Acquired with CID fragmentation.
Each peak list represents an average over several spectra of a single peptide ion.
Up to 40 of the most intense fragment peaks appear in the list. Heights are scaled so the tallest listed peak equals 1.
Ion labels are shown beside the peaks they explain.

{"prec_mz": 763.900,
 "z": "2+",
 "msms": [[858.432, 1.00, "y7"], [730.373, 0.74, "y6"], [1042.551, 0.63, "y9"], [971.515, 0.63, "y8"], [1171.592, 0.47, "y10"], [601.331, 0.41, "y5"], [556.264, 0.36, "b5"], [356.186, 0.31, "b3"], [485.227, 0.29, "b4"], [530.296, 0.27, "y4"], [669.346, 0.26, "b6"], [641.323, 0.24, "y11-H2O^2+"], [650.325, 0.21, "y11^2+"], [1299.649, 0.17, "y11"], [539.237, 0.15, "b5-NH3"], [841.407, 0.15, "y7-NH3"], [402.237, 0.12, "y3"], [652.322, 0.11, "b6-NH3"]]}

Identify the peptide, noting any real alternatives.
NLQEALQEAQNLR
Chance of being right: 0.99

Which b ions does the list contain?
b3, b4, b5 and b6.